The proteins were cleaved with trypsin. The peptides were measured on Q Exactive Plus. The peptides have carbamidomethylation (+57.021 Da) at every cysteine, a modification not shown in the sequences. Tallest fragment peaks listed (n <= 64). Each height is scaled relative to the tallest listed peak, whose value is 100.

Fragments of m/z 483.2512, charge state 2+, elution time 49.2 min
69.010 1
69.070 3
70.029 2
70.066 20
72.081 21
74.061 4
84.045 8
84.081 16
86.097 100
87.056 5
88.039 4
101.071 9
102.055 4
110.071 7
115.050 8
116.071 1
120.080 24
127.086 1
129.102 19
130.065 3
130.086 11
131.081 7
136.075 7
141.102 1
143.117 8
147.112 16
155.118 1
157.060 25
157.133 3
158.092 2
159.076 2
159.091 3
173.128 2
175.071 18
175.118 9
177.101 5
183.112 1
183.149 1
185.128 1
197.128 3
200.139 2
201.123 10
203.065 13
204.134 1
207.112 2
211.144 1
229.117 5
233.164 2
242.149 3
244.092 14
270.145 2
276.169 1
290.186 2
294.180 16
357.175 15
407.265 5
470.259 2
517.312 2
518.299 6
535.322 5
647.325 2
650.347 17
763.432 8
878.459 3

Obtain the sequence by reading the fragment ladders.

The neutral mass of the precursor (m/z 483.2512, 2+) is 964.488 Da.

Here is the y series, read from the C-terminus and starting from water plus a proton (19.018):
y1 147.112: +128.094 = K
y2 294.180: +147.068 = F
y3 407.265: +113.085 = L/I
y4 535.322: +128.057 = Q
y5 650.347: +115.025 = D
y6 763.432: +113.085 = L/I
y7 878.459: +115.027 = D
From the end of the y ladder to the whole peptide (MH+): 87.04 = S

SDIDQLFK is the matched peptide, and its calculated mass is 964.487 Da. Note that the steps do not separate L from I.

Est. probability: 99%
Ions assigned: 84.045 -> imm(Q-NH3), 84.081 -> imm(K-NH3), 86.097 -> imm(L/I), 88.039 -> imm(D), 101.071 -> imm(Q), 120.080 -> imm(F), 129.102 -> y1-H2O, 130.086 -> y1-NH3, 147.112 -> y1, 175.071 -> a2, 201.123 -> internal-DI-CO, 203.065 -> b2, 229.117 -> internal-DI, 242.149 -> internal-QL, 244.092 -> internal-DQ, 276.169 -> y2-H2O, 294.180 -> y2, 357.175 -> internal-IDQ, 407.265 -> y3, 470.259 -> internal-IDQL, 517.312 -> y4-H2O, 518.299 -> y4-NH3, 535.322 -> y4, 650.347 -> y5, 763.432 -> y6, 878.459 -> y7